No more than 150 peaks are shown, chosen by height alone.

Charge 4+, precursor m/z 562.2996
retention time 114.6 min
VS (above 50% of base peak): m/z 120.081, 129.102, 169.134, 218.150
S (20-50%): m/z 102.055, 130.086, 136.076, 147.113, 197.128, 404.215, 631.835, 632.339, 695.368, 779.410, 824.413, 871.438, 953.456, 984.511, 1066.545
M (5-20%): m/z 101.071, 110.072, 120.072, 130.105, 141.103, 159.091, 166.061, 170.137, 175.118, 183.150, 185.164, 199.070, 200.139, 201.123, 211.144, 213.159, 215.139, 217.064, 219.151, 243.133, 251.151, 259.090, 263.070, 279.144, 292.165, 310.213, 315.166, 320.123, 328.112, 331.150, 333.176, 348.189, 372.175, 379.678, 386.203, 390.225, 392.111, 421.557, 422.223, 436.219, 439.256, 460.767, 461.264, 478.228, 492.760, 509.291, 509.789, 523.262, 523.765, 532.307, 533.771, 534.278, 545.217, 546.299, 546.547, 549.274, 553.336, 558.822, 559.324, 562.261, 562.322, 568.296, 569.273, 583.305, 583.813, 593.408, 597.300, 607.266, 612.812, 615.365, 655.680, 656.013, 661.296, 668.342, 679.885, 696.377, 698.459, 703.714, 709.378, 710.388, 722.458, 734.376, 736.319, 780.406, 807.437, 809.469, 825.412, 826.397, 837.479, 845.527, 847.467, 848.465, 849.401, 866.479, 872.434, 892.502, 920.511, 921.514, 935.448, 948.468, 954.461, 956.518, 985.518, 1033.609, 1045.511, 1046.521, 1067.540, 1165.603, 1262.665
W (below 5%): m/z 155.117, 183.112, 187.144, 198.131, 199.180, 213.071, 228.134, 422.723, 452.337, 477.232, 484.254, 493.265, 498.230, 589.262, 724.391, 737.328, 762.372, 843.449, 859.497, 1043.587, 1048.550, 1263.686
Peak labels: 102.055 is E immonium, 129.102 is y1-18, 130.086 is y1-17, 130.105 is y1-18 isotope, 136.076 is Y immonium, 147.113 is y1, 199.070 is b2-64, 200.139 is y2-18, 201.123 is y2-17, 218.150 is y2, 219.151 is y2 isotope, 263.070 is b2, 310.213 is internal-IPV, 315.166 is y3-18, 328.112 is b3-64, 331.150 is b5^2, 333.176 is y3, 348.189 is y6^2, 372.175 is internal-LEE, 379.678 is b6^2, 386.203 is y4-18, 392.111 is b3, 404.215 is y4, 421.557 is y11^3, 436.219 is b7^2, 439.256 is internal-PVLE, 477.232 is y8^2, 478.228 is internal-YKAD, 484.254 is b8-17^2, 492.760 is b8^2, 493.265 is b8^2 isotope, 532.307 is y5, 533.771 is y9^2, 534.278 is y9^2 isotope, 546.299 is p-64^4, 546.547 is p-64^4 isotope, 568.296 is internal-PVLEE, 583.305 is y10^2, 597.300 is b5-64, 631.835 is y11^2, 632.339 is y11^2 isotope, 661.296 is b5, 695.368 is y6, 696.377 is y6 isotope, 807.437 is b7-64, 824.413 is y7, 825.412 is y7 isotope, 871.438 is b7, 872.434 is b7 isotope, 935.448 is y8-18, 953.456 is y8, 954.461 is y8 isotope, 956.518 is a8, 984.511 is b8, 985.518 is b8 isotope, 1066.545 is y9, 1067.540 is y9 isotope, 1165.603 is y10, 1262.665 is y11
Call: M[Oxidation]DELRPLIPVLEEYKADAK
Posterior probability: 99%
PTMs: oxidation on M1
Mass error: +1.3 ppm
Cleavages seen: 16 of 18
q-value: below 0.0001
Protein's organism: Mus musculus
Precursor neutral mass: 2245.169 Da

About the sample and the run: The biological material was derived from Mus musculus. Recorded for this sample: genotype: wild type; material: forebrain; extract: integral membrane fraction (carbonate-extracted); time: adult. Enzymatic digestion was performed using trypsin.